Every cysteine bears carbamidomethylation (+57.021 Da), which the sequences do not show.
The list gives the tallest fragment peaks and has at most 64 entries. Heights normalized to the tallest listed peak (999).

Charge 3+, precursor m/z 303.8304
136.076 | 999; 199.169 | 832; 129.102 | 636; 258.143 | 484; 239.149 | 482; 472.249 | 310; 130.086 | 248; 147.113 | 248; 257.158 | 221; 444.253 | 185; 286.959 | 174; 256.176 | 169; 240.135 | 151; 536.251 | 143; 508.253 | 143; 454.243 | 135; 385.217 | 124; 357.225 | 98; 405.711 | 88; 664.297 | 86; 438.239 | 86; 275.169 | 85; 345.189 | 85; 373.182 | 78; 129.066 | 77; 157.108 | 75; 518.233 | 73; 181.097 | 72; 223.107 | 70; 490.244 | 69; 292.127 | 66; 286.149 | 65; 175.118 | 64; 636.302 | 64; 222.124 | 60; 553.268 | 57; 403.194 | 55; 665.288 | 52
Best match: VRESYQK 99%
Modified residues: none; Precursor mass error: -2.4 ppm; Bonds covered: 6 of 6; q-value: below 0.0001; Protein: proton-translocating NAD(P)(+) transhydrogenase (Nnt, A0A8I6A0P0); Position in protein: 1135-1141; Organism: Rattus norvegicus; Precursor neutral mass: 908.469 Da; Order not fixed by the main ion series: none
Matched peaks:
147.113,y1
275.169,y2
438.239,y3
405.711,y6++
256.176,b2
385.217,b3
472.249,b4
129.102,y1-H2O
130.086,y1-NH3
257.158,y2-H2O
258.143,y2-NH3
636.302,y5-H2O
239.149,b2-NH3
454.243,b4-H2O
373.182,b6-H2O++
357.225,a3
444.253,a4
286.149,RE internal
292.127,YQ internal
136.076,Y immonium

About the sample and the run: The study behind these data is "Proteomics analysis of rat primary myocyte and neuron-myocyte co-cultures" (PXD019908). The biological source of the sample is Rattus norvegicus. Proteins were proteolysed with trypsin. Measurements were performed with Q Exactive as the instrument.